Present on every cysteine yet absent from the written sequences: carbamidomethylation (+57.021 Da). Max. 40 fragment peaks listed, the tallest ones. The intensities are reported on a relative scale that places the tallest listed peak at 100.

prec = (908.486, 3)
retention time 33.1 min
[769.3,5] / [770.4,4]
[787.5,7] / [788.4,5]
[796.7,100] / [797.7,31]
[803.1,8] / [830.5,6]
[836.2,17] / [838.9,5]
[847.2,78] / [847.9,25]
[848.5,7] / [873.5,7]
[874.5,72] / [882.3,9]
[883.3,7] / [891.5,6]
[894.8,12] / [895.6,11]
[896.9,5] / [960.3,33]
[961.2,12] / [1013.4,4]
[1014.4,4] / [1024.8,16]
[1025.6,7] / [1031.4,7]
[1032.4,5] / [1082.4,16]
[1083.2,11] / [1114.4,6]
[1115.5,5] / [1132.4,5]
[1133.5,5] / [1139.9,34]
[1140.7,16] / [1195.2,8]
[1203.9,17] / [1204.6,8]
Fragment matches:
796.7	y15^2
847.2	y16^2
960.3	y18^2
1024.8	y19^2
1082.4	y20^2
1139.9	y21^2
1203.9	y22^2
836.2	y23^3
1031.4	b9
1132.4	b10
894.8	y17-H2O^2
1013.4	b9-H2O
1032.4	b9+i
1133.5	b10+i
Plausible peptides: {"MSVQDDEILTPQGLINTRPVNAALK": "90%"}
Modified residues: none
Elemental formula: C117H199N33O39S
Bonds covered: 8 of 24
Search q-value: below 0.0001
Taxon: Eubacterium limosum

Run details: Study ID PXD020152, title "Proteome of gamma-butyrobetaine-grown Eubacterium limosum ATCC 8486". This one is from Eubacterium limosum. Sample details: strain: ATCC 8486; genome: CP019962.1; material: cells; treatment: gamma-butyrobetaine as growth substrate; dose: 50 mM; medium: defined anaerobic low salt medium. Digestion was done with trypsin. Spectra from Orbitrap Fusion. Fragments were measured at unit resolution, so match them within 0.5 m/z.